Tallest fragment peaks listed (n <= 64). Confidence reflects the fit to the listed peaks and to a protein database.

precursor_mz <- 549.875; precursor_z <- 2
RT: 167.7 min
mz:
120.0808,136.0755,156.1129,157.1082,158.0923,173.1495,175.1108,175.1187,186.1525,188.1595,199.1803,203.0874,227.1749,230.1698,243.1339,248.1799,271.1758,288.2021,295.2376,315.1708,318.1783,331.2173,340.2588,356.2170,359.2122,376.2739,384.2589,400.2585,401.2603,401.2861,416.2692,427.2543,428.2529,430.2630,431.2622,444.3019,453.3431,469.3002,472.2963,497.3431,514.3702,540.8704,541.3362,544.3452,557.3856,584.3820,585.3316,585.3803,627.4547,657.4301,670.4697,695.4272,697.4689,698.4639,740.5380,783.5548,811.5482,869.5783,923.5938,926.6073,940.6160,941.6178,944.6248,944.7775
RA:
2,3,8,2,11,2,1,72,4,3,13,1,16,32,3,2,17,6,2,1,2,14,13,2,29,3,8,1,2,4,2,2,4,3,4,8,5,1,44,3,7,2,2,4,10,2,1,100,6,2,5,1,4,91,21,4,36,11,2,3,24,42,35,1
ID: [TMT6plex]-ELLLLIR [0.50] or [TMT6plex]-ELLLLLR [0.40] or [TMT6plex]-EILILLR [0.10]
I/L variants: identical fragment masses.
Observed mass: 1097.735 Da
Peaks accounted for for the leading candidate:
m/z 175.1187: y1
m/z 288.2021: y2
m/z 401.2861: y3
m/z 514.3702: y4
m/z 627.4547: y5
m/z 740.5380: y6
m/z 359.2122: b1
m/z 472.2963: b2
m/z 585.3803: b3
m/z 698.4639: b4
m/z 811.5482: b5
m/z 157.1082: y1-H2O
m/z 158.0923: y1-NH3
m/z 271.1758: y2-NH3
m/z 384.2589: y3-NH3
m/z 497.3431: y4-NH3
m/z 331.2173: a1
m/z 444.3019: a2
m/z 557.3856: a3
m/z 670.4697: a4
m/z 783.5548: a5
m/z 540.8704: prec-H2O++
m/z 199.1803: internal LL-CO
m/z 227.1749: internal LL
m/z 340.2588: internal LLL
m/z 453.3431: internal LLLL
m/z 230.1698: cleaved tag

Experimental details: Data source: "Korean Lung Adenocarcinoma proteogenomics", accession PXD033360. The specimen is from Homo sapiens. Sample details: material: lung tissue; clinical group: never-smoker lung adenocarcinoma without EGFR or ALK alteration; extract: tryptic peptides, high-pH reversed-phase fraction, global proteome; fraction: 23. The protease here was trypsin. Note that the data were acquired on Q Exactive with HCD fragmentation.